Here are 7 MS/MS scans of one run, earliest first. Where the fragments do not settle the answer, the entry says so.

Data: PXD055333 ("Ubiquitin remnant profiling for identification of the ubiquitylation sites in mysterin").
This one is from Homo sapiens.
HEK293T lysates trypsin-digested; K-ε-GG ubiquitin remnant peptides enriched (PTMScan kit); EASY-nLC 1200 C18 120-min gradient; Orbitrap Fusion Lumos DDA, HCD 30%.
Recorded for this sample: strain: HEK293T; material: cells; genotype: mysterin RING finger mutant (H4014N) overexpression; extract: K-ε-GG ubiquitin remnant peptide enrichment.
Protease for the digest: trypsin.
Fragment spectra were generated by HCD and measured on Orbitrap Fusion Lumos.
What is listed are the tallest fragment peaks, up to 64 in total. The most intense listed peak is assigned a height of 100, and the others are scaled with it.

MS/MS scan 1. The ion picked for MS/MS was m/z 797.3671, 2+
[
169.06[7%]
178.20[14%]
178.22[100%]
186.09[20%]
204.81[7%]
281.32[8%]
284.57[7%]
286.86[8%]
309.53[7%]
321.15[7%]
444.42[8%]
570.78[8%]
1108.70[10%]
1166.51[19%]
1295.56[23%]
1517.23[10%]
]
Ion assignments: 1166.51 y8 | 1295.56 y9 +E | 186.09 b2 +GQ | 169.06 b2-NH3
ID: GQIEEQK(gg)EMMEK
Confidence: 0.70
Could also be: GQIEEQKEMMEK(gg), probability 0.20
The doubt is over which residue is modified.

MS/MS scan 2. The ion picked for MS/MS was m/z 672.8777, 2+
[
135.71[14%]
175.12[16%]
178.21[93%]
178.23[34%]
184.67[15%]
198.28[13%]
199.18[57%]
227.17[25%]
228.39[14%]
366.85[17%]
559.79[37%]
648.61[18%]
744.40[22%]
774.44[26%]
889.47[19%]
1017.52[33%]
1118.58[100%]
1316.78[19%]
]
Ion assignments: 774.44 y6 | 889.47 y7 +D | 1017.52 y9 +GA | 1118.58 y10 +T | 559.79 y10²⁺ | 227.17 b2 +IL | 199.18 a2
ID: ILTGADGK(gg)NLTK
Confidence: 0.70
Could also be: ILTGADGKNLTK(gg), probability 0.20
The doubt is over which residue is modified.

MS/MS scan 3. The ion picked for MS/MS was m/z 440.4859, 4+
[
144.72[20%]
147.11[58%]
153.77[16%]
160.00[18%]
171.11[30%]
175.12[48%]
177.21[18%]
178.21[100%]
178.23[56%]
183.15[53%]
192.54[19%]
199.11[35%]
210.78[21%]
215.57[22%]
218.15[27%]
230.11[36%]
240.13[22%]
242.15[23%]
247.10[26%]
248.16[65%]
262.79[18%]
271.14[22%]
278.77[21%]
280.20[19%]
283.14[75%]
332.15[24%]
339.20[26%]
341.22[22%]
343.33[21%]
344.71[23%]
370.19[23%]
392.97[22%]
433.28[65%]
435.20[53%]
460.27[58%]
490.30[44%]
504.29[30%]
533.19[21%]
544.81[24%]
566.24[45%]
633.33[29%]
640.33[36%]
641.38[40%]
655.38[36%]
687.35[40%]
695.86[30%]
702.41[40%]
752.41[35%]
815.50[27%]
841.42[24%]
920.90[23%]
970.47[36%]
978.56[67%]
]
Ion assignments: 147.11 y1 +K | 248.16 y2 +T | 490.30 y3 +K(gg) | 841.42 y6 +YGM | 970.47 y7 +E | 199.11 b2 +TP | 171.11 a2
ID: TPIQVLHEYGMK(gg)TK
Confidence: 0.90

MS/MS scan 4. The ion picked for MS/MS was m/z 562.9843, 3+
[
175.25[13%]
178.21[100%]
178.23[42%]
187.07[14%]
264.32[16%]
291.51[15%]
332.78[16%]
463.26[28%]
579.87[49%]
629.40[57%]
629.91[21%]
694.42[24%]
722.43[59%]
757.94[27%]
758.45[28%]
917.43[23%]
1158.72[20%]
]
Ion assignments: 1158.72 y9 | 579.87 y9²⁺ | 629.40 y10²⁺ +V | 722.43 y12²⁺ +GE | 757.94 y13²⁺ +A | 758.45 y13²⁺ 13C
ID: GDAGEVTSLLKLNK(gg)K
Confidence: 0.40
Could also be: GDAGEVTSLLKLNKK(gg), probability 0.25; GDAGEVTSLLK(gg)LNKK, probability 0.25
The doubt is over which residue is modified.

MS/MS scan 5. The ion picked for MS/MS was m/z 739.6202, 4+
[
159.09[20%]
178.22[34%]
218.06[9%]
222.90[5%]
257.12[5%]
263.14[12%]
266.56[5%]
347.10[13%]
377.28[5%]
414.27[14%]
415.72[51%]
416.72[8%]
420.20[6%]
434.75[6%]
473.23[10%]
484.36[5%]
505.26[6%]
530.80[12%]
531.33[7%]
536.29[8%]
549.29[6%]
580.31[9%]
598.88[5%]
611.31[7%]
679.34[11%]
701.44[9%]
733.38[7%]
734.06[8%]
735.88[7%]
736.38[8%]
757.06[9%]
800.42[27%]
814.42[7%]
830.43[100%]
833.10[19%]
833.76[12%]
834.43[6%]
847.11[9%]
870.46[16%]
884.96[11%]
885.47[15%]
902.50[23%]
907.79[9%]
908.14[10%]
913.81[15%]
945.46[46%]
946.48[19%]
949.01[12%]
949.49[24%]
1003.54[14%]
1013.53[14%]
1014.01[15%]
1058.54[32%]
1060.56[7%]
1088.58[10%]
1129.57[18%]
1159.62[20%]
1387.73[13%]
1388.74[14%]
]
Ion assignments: 505.26 y4 | 949.49 y8 | 679.34 y11²⁺ +HRD | 735.88 y12²⁺ +L | 884.96 y15²⁺ +GQL | 949.01 y16²⁺ +Q | 1013.53 y17²⁺ +E | 870.46 y21³⁺ | 218.06 b2 +GC(cam) | 347.10 b3 +E | 946.48 b15²⁺ | 834.43 y7-H2O | 736.38 y12²⁺ 13C | 885.47 y15²⁺ 13C
ID: GC(cam)EIDLK(gg)EQGQLLHRDPFTVIC(cam)GR
Confidence: 0.90

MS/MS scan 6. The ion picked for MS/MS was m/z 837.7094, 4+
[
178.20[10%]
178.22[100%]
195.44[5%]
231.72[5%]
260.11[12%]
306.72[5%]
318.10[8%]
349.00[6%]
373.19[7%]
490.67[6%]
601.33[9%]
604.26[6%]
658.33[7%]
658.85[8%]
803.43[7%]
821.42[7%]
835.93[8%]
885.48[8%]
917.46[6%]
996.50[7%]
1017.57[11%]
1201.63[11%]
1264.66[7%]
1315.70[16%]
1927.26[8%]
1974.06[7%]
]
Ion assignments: 1315.70 y11 | 260.11 b2 +MQ | 373.19 b3 +I | 601.33 b5-H2O
ID: MQIFVKTLTGKTITLEVEPSDTIENVK(gg)AK
Confidence: 0.20
Could also be: MQIFVK(gg)TLTGKTITLEVEPSDTIENVKAK, probability 0.20; MQIFVKTLTGK(gg)TITLEVEPSDTIENVKAK, probability 0.15
The doubt is over which residue is modified.

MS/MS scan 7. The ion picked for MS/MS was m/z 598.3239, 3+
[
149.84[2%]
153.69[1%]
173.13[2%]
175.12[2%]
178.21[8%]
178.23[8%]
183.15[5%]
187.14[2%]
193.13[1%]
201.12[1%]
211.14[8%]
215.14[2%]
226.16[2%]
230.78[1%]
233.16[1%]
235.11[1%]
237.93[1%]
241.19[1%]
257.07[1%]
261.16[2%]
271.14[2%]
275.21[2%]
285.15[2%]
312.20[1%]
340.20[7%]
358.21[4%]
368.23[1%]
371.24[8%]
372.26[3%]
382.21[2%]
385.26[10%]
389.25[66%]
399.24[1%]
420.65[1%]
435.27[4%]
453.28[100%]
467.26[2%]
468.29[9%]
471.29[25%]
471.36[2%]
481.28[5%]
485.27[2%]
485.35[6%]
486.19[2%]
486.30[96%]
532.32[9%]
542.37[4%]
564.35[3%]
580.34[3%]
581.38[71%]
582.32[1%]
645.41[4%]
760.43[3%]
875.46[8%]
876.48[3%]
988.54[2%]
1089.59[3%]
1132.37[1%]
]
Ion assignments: 175.12 y1 +R | 385.26 y3 +PL | 193.13 y3²⁺ | 532.32 y4 +F | 645.41 y5 +L | 760.43 y6 +D | 875.46 y7 +D | 988.54 y8 +L | 1089.59 y9 +T | 235.11 b2 +FS | 368.23 y3-NH3
ID: FSNIK(gg)TLDDLFPLR
Confidence: 0.90